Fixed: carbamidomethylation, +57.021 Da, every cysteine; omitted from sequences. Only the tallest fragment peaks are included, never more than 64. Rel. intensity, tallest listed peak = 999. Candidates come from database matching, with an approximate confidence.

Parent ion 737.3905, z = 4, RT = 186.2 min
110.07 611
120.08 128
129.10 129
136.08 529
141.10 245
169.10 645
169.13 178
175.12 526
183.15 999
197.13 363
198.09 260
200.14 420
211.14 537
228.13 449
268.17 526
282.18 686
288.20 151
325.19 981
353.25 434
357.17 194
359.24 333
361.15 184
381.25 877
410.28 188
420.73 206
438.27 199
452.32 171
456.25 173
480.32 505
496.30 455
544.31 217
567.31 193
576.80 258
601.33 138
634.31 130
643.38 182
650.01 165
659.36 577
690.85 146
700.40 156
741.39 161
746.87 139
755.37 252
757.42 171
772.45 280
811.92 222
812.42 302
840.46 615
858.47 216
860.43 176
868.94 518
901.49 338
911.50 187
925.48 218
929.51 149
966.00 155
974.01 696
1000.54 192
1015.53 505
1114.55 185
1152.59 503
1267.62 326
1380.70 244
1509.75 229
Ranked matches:
- VPAIVYGGTAAPLNIELDHNEIYHALR: 0.70
- PVAIVYGGTAAPLNIELDHNEIYHALR: 0.25
Assigned peaks, assuming the first: 175.12 is y1 | 288.20 is y2 | 359.24 is y3 | 496.30 is y4 | 659.36 is y5 | 772.45 is y6 | 901.49 is y7 | 1015.53 is y8 | 1152.59 is y9 | 576.80 is y9^2 | 1267.62 is y10 | 634.31 is y10^2 | 1380.70 is y11 | 690.85 is y11^2 | 1509.75 is y12 | 755.37 is y12^2 | 811.92 is y13^2 | 868.94 is y14^2 | 925.48 is y15^2 | 974.01 is y16^2 | 197.13 is b2 | 268.17 is b3 | 381.25 is b4 | 480.32 is b5 | 643.38 is b6 | 700.40 is b7 | 757.42 is b8 | 858.47 is b9 | 929.51 is b10 | 1000.54 is b11 | 860.43 is y14-NH3^2 | 840.46 is b9-H2O | 911.50 is b10-H2O | 169.13 is a2 | 353.25 is a4 | 452.32 is a5 | 141.10 is internal-PA-CO | 169.10 is internal-PA | 183.15 is internal-PL-CO | 200.14 is internal-LN-CO | 211.14 is internal-PL | 228.13 is internal-LN | 282.18 is internal-PAI | 325.19 is internal-PLN | 438.27 is internal-PLNI | 544.31 is internal-PAIVY | 567.31 is internal-PLNIE | 601.33 is internal-PAIVYG | 110.07 is H immonium | 136.08 is Y immonium | 812.42 is y13^2 13C

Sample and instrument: The sample was sourced from Bordetella bronchiseptica. Sample details: material: cells; medium: Stainer-Scholte medium. Digest: trypsin. Spectra were acquired on Q Exactive.